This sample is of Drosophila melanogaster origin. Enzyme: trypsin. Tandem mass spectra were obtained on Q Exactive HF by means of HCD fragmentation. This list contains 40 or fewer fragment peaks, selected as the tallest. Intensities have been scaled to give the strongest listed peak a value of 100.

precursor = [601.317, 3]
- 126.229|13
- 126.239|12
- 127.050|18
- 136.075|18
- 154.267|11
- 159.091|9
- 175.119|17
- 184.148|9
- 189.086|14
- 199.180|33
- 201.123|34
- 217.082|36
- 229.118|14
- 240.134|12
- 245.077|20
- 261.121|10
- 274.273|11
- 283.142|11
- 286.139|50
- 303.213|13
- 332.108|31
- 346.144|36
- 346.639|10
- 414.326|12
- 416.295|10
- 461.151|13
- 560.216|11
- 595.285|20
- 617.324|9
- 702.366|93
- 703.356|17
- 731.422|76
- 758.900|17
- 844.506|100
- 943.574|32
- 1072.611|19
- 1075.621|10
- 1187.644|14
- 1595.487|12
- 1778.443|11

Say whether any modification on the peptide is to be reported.
No, none.

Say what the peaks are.
y6 at 844.506 | y11^2 at 702.366 | y5 at 731.422 | b3 at 286.139 | int SE at 217.082 | int LS at 201.123 | y7 at 943.574 | int SED at 332.108 | int ED at 245.077 | y8 at 1072.611 | y12^2 at 758.900 | int DL at 229.118 | int SE-28 at 189.086 | y9 at 1187.644 | int SEDE at 461.151 | y2 at 303.213 | y3 at 416.295 | immonium W at 159.091

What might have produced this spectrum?
GDLLSEDEVLEWLRK
Conf.: 99%
Alternative assignments: n/a

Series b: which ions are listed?
b3.